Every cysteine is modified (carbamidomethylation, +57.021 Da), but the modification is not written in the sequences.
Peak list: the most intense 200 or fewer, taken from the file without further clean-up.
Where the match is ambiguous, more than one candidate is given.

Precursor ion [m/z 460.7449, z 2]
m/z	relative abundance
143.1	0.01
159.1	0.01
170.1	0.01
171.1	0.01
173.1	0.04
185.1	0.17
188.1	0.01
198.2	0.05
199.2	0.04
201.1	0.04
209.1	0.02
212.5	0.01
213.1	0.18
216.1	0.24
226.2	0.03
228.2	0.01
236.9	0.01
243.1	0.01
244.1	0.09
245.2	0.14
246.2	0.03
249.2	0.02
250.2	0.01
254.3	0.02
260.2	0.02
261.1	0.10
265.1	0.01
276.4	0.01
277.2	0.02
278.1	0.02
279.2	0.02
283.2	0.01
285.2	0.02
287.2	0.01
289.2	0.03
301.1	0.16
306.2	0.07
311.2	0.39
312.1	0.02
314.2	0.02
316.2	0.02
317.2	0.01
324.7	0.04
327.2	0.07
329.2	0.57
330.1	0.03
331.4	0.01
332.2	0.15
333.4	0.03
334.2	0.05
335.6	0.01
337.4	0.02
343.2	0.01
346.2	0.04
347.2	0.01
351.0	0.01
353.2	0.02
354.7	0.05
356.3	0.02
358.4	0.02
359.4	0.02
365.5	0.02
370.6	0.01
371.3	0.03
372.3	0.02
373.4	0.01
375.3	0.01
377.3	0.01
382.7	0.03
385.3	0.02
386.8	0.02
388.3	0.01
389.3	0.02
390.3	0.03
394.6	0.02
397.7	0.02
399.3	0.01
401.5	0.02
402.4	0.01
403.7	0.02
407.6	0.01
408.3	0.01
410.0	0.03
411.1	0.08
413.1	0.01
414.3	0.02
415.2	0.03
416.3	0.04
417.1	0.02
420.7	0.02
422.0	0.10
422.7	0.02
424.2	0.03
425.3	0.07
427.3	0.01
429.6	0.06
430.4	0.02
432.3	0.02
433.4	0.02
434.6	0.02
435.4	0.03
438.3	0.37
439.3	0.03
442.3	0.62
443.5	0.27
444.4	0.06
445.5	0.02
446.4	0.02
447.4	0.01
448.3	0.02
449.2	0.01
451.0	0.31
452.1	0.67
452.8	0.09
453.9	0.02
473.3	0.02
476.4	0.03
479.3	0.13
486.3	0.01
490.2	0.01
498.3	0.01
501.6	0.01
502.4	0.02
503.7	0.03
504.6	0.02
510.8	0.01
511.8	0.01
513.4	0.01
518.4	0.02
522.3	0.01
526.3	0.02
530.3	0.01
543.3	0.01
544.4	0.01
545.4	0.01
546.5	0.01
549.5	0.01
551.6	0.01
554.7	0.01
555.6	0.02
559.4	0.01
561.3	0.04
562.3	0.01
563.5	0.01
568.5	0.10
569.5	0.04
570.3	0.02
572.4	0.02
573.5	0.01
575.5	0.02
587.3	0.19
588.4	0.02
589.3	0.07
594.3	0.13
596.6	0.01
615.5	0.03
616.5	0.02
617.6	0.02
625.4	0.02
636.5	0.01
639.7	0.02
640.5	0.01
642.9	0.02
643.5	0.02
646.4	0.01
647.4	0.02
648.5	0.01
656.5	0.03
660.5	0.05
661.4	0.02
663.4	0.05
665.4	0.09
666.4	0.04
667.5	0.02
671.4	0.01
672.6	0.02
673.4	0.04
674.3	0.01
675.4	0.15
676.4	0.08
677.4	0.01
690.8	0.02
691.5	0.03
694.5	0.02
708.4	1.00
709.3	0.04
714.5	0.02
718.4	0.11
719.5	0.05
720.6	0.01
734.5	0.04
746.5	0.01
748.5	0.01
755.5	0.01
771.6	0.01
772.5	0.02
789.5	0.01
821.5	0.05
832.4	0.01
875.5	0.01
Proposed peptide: VLNDFAKN (confidence 99%)
Elemental formula: C41H65N11O13; Precursor mass error: -1.2 ppm; Explained intensity: 34%; Backbone bonds with an ion: 6 of 7; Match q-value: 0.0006; Protein: Large ribosomal subunit protein uL10 (rplJ, P42923); Location: 95-102; Protein's organism: Bacillus subtilis; Specificity: one end was not made by the enzyme
Ion assignments:
a2	185.1
b2	213.1
y2-NH3	244.1
y2	261.1
b3	327.2
y3	332.2
b4-NH3	425.3
b4	442.3
p-H2O^2	452.1
y4	479.3
b5	589.3
y5	594.3
y6	708.4
y6 13C	709.3
y7	821.5

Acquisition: Species of origin: Bacillus subtilis subsp. subtilis str. 168. Recorded for this sample: strain: 168 trp+; material: cells (intracellular proteins); extract: Lys-C digest; method: LTQ Orbitrap Elite, CID. Fragmentation was carried out by CID. The fragment scans are low resolution (about ±0.5 m/z).